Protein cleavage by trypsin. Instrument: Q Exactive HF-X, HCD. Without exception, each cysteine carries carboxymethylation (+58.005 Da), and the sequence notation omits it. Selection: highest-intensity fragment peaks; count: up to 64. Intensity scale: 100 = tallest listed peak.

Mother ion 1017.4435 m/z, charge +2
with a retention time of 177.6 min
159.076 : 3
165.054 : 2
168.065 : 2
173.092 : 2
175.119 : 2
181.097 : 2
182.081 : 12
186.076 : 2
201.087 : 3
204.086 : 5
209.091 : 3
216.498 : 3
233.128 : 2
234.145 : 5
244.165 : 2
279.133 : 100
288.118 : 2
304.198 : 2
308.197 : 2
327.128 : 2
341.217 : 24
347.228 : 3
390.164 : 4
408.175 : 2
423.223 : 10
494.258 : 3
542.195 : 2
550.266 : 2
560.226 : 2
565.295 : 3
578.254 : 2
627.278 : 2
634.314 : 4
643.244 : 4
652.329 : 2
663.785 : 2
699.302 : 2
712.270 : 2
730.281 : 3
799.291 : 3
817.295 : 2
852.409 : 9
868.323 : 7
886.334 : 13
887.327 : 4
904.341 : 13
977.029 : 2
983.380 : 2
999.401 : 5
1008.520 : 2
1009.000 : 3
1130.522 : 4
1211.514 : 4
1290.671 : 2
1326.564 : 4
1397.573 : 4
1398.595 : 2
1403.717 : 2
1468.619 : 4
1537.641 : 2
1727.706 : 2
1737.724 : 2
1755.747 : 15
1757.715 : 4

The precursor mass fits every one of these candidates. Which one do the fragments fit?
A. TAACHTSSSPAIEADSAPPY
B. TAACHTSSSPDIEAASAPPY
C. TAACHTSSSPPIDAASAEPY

Best fit: C
The b and y ions that match come to 9 for A, 9 for B and 16 for C.

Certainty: confident, 99%
Peak labels:
159.076  AS internal
173.092  b2
182.081  y1
201.087  AE internal
279.133  y2
288.118  SAE internal
308.197  PPI internal
390.164  y3-H2O
408.175  y3
423.223  PPID internal
494.258  PPIDA internal
542.195  b5
565.295  PPIDAA internal
643.244  b6
663.785  b13^2
699.302  b14^2
712.270  b7-H2O
730.281  b7
799.291  b8-H2O
886.334  b9-H2O
904.341  b9
983.380  b10-H2O
1130.522  y11
1211.514  b12
1326.564  b13
1397.573  b14
1468.619  b15
1537.641  b16-H2O
1737.724  b18-H2O
1755.747  b18